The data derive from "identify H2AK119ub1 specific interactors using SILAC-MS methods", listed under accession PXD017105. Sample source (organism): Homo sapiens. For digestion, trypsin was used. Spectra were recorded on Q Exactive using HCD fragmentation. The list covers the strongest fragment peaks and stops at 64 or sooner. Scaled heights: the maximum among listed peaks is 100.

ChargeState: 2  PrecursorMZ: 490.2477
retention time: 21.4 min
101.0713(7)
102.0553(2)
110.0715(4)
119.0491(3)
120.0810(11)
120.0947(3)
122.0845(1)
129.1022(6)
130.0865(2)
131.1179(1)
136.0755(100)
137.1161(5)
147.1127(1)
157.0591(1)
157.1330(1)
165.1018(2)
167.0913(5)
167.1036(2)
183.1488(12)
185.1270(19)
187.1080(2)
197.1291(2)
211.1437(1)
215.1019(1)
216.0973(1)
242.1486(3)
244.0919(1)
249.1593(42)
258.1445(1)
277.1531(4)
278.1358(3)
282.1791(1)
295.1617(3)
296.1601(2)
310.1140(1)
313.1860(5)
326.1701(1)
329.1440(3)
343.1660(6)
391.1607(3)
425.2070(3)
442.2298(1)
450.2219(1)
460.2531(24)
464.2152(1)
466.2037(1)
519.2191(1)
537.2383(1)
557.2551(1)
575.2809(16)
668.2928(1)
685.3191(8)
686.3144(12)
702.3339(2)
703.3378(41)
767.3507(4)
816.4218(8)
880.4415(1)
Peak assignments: {"Imm-Y": 136.0755, "a2": 249.1593, "y5": 703.3378, "y3": 460.2531, "y1": 185.1270, "y4": 575.2809, "y5-NH3": 686.3144, "Imm-F": 120.0810, "y6": 816.4218, "Imm-Q": 101.0713, "y5-H2O 2+": 343.1660, "y2": 313.1860, "b2": 277.1531, "internal-IQ": 242.1486, "internal-QDF": 391.1607, "y2-NH3": 296.1601, "internal-QD": 244.0919, "internal-QD-CO": 216.0973, "internal-QDFQ": 519.2191}
Assignment: YIQDFQR(+10.01) - 99%
Modified residues: a heavy SILAC label on R7; Mass error: +1.0 ppm; From protein: Nucleolar transcription factor 1 (UBTF, P17480); Taxon: Homo sapiens; Observed mass: 978.481 Da; Stretches of unproven order: none